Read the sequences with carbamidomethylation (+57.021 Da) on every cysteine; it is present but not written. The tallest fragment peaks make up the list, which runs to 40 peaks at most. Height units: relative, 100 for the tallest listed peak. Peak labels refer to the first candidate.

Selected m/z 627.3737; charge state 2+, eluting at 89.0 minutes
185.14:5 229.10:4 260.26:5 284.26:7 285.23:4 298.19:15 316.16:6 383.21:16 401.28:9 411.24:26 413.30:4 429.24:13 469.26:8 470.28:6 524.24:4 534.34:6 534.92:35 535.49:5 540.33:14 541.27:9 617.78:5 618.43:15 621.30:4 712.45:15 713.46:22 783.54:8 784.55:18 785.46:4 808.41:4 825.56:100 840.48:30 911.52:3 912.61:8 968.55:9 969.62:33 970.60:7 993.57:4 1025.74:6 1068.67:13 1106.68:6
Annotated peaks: 229.10 -> b(2), 260.26 -> y(2), 298.19 -> b(3)-18, 316.16 -> b(3), 401.28 -> a(4), 411.24 -> b(4)-18, 429.24 -> b(4), 618.43 -> p-18^2, 621.30 -> b(6)-18, 808.41 -> y(8)-17, 825.56 -> y(8), 1025.74 -> y(10)
Possible identities:
#1 IDSIPIANGIIK [0.90]
Mods: none
Molecular formula: C57H100N14O17
Theoretical neutral mass: 1252.7391 Da
Precursor mass error: -5.0 ppm
Matched intensity: 40%
Cleavages seen: 4 of 11
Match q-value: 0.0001
Species: Prymnesium parvum
Measured neutral mass: 1252.733 Da

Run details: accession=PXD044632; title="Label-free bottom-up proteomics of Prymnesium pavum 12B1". Source organism: Prymnesium parvum. Recorded for this sample: strain: 12B1; material: lyophilized cell pellet; extract: tryptic peptides (urea/SDS lysate). Protein cleavage by trypsin. Instrument: Orbitrap Fusion (fragmentation by CID). Fragment tolerance: 0.5 m/z.